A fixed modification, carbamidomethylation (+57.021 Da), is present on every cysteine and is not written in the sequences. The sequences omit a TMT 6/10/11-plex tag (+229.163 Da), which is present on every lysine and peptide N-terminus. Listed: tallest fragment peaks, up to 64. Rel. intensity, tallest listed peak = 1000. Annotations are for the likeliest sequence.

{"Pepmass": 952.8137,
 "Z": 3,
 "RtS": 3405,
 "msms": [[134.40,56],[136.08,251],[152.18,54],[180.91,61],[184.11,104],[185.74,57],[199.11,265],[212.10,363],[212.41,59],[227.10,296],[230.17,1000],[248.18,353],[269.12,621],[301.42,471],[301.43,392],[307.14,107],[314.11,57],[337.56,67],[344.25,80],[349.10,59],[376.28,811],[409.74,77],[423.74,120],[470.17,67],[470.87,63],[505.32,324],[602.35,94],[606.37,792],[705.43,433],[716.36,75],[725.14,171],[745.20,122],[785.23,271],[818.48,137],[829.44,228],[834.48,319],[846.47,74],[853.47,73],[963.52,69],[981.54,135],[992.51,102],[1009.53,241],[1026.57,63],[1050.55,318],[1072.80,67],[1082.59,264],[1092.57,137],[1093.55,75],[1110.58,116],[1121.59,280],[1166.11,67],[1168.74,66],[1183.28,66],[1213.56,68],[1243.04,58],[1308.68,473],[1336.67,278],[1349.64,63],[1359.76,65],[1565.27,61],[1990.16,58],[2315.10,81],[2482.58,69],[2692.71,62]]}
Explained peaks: immonium Y = 136.08 | internal-PN-CO = 184.11 | internal-TP = 199.11 | internal-PN = 212.10 | internal-PE = 227.10 | intact tag = 230.17 | internal-PNG = 269.12 | y1 = 376.28 | b5(2+) = 423.74 | y2 = 505.32 | b3 = 602.35 | y3 = 606.37 | y4 = 705.43 | b4-NH3 = 716.36 | a5 = 818.48 | b5-NH3 = 829.44 | y5 = 834.48 | b5 = 846.47 | y6 = 963.52 | a6 = 981.54 | b6-NH3 = 992.51 | b6 = 1009.53 | y7 = 1050.55 | a7 = 1082.59 | b7-H2O = 1092.57 | b7-NH3 = 1093.55 | b7 = 1110.58 | y8 = 1121.59 | a9 = 1308.68 | b9 = 1336.67
ID: RSEMLYTPEPNGMASEEVTEK (firm, 99%)
Modified residues: only the fixed ones
Elemental formula: C116[13C]8H200N28[15N]2O42S2
Monoisotopic mass: 2855.4087 Da
Explained intensity: 71%
Bonds covered: 13 of 20
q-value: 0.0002
Protein: Pleckstrin homology domain containing, family A member 5 (Plekha5, E9Q6H8)
Residues: 1159-1179
Taxon: Mus musculus
Neutral mass: 2855.419 Da

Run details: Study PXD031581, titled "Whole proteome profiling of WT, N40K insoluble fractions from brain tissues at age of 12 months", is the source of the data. Sample source (organism): Mus musculus. The sample: run type: fraction series; material: hippocampus; time: 12 months of age; extract: RIPA-insoluble fraction (8 M urea, 2% SDS); tmt mix: wild type and N40K transgenic; fraction: 30. Cleaved with trypsin. MS/MS on Q Exactive HF, fragmentation by HCD.